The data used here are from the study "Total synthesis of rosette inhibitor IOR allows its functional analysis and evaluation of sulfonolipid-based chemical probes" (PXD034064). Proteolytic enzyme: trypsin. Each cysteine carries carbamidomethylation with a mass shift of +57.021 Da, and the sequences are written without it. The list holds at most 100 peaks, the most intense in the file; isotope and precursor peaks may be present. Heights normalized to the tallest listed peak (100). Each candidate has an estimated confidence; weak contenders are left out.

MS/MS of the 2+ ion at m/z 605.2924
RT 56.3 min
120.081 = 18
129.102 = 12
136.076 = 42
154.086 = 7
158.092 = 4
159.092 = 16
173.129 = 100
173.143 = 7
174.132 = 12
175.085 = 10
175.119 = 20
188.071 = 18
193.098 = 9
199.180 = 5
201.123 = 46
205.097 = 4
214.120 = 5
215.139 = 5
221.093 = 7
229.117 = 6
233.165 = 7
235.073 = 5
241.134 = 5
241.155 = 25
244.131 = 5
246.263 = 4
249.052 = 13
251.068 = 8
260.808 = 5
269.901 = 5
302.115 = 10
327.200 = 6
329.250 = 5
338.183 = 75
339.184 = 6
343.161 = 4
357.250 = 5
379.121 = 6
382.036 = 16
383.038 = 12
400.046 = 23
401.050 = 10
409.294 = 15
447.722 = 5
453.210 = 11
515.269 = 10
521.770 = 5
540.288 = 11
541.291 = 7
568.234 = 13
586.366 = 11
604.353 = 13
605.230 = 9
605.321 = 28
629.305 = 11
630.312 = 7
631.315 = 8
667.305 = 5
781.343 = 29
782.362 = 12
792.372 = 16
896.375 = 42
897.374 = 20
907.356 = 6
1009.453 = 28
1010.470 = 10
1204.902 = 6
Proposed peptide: SLIDNVDDYR
Estimated probability: 0.99
PTMs: none
Elemental formula: C51H80N14O20
Theoretical neutral mass: 1208.5673 Da
Precursor error: +2.4 ppm
Neutral mass: 1208.570 Da
Order not fixed by the main ion series: S1-L2
Labelled peaks:
| m/z | ion |
|---|---|
| 175.12 | y1+ |
| 338.18 | y2+ |
| 453.21 | y3+ |
| 568.23 | y4+ |
| 667.31 | y5+ |
| 781.34 | y6+ |
| 896.38 | y7+ |
| 1009.45 | y8+ |
| 201.12 | b2+ |
| 158.09 | y1-NH3+ |
| 173.13 | a2+ |
| 214.12 | int NV |
| 229.12 | int ID |
| 343.16 | int IDN |
| 136.08 | imm. Y |
| 174.13 | a2+ M+1 |
| 339.18 | y2+ M+1 |
| 897.37 | y7+ M+1 |